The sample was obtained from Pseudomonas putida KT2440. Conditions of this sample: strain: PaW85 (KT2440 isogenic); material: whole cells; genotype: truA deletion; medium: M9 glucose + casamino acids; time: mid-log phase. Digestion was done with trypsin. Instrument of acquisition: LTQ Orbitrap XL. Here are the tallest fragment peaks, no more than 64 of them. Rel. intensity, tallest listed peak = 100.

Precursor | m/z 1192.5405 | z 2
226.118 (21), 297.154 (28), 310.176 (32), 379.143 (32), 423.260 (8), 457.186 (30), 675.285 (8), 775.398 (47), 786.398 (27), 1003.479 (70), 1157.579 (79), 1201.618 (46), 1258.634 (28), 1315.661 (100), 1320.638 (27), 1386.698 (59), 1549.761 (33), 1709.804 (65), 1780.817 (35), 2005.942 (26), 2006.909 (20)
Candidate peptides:
* AFC[Carbamidomethyl]PQAC[Carbamidomethyl]YAGGPGNFSYLLYK, probability 99%
Modified residues: carbamidomethylation on C3 and carbamidomethylation on C7; Monoisotopic mass: 2383.0766 Da; Matched intensity: 81%; Bonds covered: 10 of 20; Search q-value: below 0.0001; Protein: S-ureidoglycine aminohydrolase (allE, Q88H35); Neutral mass: 2383.066 Da
Marked peaks: 1315.66 = y(12); 1003.48 = y(18)²⁺; 1709.80 = y(15); 1386.70 = y(13); 775.40 = y(14)²⁺; 1201.62 = y(10); 1780.82 = y(16); 1549.76 = y(14); 310.18 = y(2); 379.14 = b(3); 457.19 = internal C[Carbamidomethyl]PQA; 1258.63 = y(11); 297.15 = internal PQA; 2005.94 = y(18); 226.12 = internal PQ; 423.26 = y(3); 675.29 = b(6)